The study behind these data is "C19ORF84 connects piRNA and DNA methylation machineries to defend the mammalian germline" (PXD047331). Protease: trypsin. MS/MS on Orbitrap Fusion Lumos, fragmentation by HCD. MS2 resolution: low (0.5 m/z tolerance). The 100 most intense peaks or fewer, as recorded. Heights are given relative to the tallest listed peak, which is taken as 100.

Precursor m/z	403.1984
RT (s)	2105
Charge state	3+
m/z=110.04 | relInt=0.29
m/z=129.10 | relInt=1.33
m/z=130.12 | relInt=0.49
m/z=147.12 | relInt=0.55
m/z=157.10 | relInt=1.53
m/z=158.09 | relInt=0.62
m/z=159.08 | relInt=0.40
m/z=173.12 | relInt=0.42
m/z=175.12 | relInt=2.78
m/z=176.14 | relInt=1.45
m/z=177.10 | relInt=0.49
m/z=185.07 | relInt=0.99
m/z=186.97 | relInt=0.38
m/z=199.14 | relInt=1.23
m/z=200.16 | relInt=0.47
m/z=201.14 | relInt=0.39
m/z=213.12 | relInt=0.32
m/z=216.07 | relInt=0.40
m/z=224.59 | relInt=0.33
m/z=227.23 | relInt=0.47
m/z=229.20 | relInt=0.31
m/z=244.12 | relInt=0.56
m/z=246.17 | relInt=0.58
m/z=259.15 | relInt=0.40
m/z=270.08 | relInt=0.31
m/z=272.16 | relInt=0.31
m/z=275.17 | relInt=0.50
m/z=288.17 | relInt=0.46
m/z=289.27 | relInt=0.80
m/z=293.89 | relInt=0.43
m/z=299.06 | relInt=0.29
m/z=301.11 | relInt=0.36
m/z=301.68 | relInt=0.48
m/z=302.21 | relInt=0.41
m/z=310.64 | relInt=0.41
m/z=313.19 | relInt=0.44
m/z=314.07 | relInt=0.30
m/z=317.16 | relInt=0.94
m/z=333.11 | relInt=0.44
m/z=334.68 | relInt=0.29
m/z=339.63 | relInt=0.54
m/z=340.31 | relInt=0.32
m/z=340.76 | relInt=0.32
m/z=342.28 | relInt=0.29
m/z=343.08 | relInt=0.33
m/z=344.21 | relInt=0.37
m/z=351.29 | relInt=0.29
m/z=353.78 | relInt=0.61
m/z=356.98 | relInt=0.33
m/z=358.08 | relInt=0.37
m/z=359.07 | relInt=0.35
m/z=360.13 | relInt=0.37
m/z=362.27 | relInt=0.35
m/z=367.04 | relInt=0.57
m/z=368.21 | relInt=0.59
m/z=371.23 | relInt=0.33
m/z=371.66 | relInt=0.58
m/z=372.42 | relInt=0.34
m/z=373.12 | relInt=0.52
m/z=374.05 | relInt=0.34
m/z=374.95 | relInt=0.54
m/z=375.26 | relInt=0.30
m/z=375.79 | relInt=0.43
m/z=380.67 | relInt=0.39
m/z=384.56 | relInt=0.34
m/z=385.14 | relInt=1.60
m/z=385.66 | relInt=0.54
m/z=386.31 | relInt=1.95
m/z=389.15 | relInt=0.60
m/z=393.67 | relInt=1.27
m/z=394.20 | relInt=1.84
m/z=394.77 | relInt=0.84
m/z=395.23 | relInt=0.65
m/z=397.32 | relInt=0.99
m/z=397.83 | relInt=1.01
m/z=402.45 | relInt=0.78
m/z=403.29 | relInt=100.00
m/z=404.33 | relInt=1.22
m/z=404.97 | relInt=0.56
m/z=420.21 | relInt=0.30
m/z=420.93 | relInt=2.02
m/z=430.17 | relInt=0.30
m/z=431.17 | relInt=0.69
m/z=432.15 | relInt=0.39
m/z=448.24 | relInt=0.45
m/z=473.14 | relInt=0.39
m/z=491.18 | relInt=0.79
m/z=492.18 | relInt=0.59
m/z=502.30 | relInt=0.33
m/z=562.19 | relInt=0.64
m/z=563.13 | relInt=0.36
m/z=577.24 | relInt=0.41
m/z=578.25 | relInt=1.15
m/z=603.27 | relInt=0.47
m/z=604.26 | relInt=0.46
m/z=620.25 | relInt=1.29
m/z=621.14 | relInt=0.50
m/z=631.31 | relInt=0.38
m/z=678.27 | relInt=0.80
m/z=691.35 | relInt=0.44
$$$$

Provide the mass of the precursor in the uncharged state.
By the relation M = (m/z − 1.00728) × 3, M is 1206.573 Da.

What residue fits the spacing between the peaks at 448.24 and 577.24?
The residue matching the gap of 129.00 is glutamate (E), residue mass 129.04.

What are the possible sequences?
* (-17.03)-QKAHEEANAAR, 99%

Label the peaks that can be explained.
175.12 = y1, 246.17 = y2, 317.16 = y3, 431.17 = y4, 502.30 = y5, 631.31 = y6, 448.24 = b4, 577.24 = b5, 289.27 = b5++, 353.78 = b6++, 389.15 = b7++, 157.10 = y1-H2O, 397.32 = precursor-H2O+++, 110.04 = H immonium

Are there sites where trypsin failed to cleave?
1 altogether: after K2.

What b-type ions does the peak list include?
b4, b5, b6 and b7.

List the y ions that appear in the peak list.
y1, y2, y3, y4, y5 and y6.